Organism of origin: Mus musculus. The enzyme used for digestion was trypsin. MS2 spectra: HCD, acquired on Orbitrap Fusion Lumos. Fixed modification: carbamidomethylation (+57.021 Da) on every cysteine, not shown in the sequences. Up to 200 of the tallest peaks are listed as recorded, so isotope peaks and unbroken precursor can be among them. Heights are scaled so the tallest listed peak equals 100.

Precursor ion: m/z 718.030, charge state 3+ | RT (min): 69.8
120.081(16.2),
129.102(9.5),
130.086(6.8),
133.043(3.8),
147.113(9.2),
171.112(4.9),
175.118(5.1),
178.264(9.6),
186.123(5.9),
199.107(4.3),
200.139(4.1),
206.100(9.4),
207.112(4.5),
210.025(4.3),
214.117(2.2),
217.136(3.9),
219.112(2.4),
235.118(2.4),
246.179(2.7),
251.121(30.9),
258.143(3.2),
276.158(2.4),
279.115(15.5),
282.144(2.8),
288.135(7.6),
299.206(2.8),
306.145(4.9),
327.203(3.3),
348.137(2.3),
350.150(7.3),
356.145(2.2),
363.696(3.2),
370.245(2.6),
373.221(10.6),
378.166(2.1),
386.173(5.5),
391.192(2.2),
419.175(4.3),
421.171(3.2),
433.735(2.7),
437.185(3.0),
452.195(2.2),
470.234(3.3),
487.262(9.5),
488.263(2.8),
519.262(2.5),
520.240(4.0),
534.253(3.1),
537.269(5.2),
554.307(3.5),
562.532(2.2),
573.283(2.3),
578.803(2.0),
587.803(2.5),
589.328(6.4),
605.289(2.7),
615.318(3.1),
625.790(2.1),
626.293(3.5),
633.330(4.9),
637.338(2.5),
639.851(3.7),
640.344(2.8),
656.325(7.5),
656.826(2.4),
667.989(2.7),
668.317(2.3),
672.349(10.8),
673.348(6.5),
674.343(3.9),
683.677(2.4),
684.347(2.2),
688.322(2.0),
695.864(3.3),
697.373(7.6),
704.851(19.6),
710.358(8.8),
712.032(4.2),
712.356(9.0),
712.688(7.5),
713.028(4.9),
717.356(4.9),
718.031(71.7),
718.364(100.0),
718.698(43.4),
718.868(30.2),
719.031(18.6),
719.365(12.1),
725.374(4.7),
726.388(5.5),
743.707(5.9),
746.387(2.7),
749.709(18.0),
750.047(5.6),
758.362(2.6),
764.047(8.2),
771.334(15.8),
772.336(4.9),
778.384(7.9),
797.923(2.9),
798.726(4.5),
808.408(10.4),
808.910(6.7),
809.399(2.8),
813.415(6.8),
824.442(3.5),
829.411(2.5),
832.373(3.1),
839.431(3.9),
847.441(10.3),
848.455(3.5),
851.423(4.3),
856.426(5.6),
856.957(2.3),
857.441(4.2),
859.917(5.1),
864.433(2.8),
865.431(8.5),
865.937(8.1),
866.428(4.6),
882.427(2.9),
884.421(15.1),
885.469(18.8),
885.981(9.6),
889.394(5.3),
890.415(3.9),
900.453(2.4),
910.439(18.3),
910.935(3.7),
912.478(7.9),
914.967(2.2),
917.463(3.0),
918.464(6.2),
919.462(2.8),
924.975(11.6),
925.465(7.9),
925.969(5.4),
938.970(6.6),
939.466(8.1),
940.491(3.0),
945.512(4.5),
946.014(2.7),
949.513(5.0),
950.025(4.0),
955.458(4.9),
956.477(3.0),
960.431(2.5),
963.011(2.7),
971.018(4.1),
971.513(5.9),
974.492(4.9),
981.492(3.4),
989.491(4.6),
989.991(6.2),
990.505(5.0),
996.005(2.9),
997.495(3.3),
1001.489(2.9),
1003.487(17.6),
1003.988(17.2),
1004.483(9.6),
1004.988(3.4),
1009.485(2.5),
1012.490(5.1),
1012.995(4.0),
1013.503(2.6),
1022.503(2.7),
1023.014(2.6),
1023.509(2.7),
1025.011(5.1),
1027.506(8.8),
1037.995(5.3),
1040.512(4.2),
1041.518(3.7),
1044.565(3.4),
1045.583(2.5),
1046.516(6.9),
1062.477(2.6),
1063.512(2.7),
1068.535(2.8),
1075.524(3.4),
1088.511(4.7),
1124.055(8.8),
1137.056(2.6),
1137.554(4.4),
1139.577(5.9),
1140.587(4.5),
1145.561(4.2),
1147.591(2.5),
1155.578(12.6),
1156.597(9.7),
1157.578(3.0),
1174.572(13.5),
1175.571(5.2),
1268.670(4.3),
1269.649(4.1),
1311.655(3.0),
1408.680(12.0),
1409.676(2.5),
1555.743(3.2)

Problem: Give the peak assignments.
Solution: y1 +K at 147.11, y2 +E at 276.16, y4 +NF at 537.27, y6 +RD at 808.41, y7 +F at 955.46, y8 +L at 1068.54, y9 +S at 1155.58, y10 +I at 1268.67, b6 at 771.33, b6^2 at 386.17, b7 +I at 884.42, b8 +I at 997.50, b14^2 at 865.43, b15^2 +F at 938.97, b16^2 +E at 1003.49, y1-H2O at 129.10, y1-NH3 at 130.09, y2-H2O at 258.14, y4-H2O at 519.26, y4-NH3 at 520.24, y9-H2O at 1137.55, y12-H2O^2 at 746.39, b9-NH3^2 at 534.25, b14-H2O^2 at 856.43, p-H2O^3 at 712.03, p-NH3^3 at 712.36, p^3 at 718.03, immonium F at 120.08, p-NH3^3 isotope at 712.69, p-NH3^3 2nd isotope at 713.03, p^3 isotope at 718.36, p^3 2nd isotope at 718.70, p^3 3rd isotope at 719.03, b6 isotope at 772.34, b14^2 isotope at 865.94, b15^2 isotope at 939.47, b16^2 isotope at 1003.99, b16^2 2nd isotope at 1004.48, b16^2 3rd isotope at 1004.99

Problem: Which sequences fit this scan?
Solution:
#1 NNREEQIISLFRDNFEK, probability 99%
Probably mixed in: AKVAPEEVSEVIFGHVLTAGCGQNPTR (4+), giving y1 at 175.12, b2 at 200.14, b3 at 299.21, b4 at 370.25, y3 at 373.22, y4 at 487.26, y5 at 615.32, y7 at 832.37, y8 at 889.39, y9 at 960.43